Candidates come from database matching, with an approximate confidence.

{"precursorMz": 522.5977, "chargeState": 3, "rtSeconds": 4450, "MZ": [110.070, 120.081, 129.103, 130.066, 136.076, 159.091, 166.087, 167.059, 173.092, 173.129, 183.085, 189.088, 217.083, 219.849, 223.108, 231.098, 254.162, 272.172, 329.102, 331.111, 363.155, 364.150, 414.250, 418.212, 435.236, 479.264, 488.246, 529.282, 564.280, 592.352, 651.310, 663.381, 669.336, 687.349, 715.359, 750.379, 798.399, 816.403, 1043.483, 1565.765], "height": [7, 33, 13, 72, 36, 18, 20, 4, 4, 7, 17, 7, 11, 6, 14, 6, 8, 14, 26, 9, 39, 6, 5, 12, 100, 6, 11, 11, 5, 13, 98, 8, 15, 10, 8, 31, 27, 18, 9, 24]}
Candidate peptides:
* KWVDWTVSEPRY [secure, 99%]
Modifications: none; Error: +2.5 ppm; Backbone bonds with an ion: 7 of 11; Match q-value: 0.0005; Protein match: Negative elongation factor C/D (NELFCD, Q8IXH7); Position in protein: 429-440
Assignments: 435.236 -> y(3), 564.280 -> y(4), 651.310 -> y(5), 750.379 -> y(6), 414.250 -> b(3), 529.282 -> b(4), 715.359 -> b(5), 816.403 -> b(6), 418.212 -> y(3)-NH3, 798.399 -> b(6)-H2O, 189.088 -> int(SE-CO), 217.083 -> int(SE), 254.162 -> int(PR), 136.076 -> immonium Y, 159.091 -> immonium W

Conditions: The specimen is from Homo sapiens. Conditions of this sample: extract: MHC class I immunoprecipitated peptides. No enzymatic digestion preceded the measurement of these peptides. Measurements were performed with orbitrap as the instrument.